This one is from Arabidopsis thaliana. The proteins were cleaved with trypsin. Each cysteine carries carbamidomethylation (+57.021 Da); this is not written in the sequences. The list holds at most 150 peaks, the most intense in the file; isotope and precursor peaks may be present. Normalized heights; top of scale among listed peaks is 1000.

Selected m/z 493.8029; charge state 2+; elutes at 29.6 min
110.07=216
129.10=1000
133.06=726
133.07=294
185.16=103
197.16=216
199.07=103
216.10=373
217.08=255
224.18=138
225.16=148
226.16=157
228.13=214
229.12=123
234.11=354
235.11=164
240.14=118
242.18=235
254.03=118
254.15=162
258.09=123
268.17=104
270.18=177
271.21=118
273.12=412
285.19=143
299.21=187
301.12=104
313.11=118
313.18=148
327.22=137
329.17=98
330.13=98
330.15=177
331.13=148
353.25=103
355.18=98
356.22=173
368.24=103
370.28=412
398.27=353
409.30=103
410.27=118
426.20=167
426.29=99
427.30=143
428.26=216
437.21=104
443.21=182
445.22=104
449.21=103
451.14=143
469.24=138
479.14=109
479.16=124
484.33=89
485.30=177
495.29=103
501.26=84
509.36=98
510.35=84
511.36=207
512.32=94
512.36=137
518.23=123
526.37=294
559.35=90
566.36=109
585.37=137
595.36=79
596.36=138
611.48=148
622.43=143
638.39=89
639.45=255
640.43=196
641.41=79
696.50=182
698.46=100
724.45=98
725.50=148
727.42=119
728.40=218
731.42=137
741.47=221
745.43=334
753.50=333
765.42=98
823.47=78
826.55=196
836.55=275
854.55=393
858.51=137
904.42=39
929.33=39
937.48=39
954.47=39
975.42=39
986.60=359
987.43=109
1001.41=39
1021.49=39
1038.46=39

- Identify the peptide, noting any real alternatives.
  KLKGVLGGTN [secure]

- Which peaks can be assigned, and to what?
  234.11 is y2 +TN, 745.43 is y8, 858.51 is y9 +L, 242.18 is b2 +KL, 370.28 is b3 +K, 427.30 is b4 +G, 526.37 is b5 +V, 639.45 is b6 +L, 753.50 is b8 +GG, 854.55 is b9 +T, 216.10 is y2-H2O, 217.08 is y2-NH3, 273.12 is y3-H2O, 727.42 is y8-H2O, 728.40 is y8-NH3, 224.18 is b2-H2O, 225.16 is b2-NH3, 353.25 is b3-NH3, 409.30 is b4-H2O, 509.36 is b5-NH3, 622.43 is b6-NH3, 368.24 is b8-H2O++, 836.55 is b9-H2O, 826.55 is a9, 485.30 is p-NH3++, 986.60 is p, 285.19 is internal KGV

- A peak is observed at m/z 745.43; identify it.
  The peak at m/z 745.43 is assigned to y8, which represents the last 8 residues (KGVLGGTN), charge 1+.

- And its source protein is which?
  Germin-like protein subfamily 3 member 3 (GER3, P94072), residues 202 to 211 (not unique: other genes encoding it, 1).